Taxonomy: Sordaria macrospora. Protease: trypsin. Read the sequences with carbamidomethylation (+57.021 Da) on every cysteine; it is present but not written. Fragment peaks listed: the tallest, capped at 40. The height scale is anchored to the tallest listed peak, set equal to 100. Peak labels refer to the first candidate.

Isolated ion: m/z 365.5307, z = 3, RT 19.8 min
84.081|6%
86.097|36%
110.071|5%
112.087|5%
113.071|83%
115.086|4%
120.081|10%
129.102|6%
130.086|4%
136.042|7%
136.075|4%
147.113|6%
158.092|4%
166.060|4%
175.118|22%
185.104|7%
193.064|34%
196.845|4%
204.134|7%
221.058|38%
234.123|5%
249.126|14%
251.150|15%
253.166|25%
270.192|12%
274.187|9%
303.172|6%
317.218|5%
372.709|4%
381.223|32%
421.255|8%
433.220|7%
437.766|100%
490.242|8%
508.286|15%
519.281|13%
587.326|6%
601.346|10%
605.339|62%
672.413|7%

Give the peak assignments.
86.097: immonium L/I, 112.087: immonium R-NH3, 120.081: immonium F, 158.092: y1-NH3, 175.118: y1, 193.064: a2, 221.058: b2, 270.192: internal IR, 274.187: y2, 303.172: y5 2+, 372.709: y6-NH3 2+, 381.223: y6 2+, 421.255: y3, 433.220: internal M(+31.99)IR, 437.766: y7 2+, 490.242: b4, 508.286: y4, 519.281: y8 2+, 587.326: y5-H2O, 605.339: y5

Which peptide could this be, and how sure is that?
GM(+31.99)IRPSFVR (confidence 90%)

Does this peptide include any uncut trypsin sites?
There are none.

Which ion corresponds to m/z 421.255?
m/z 421.255 is y3: the last 3 residues (FVR), charge 1+.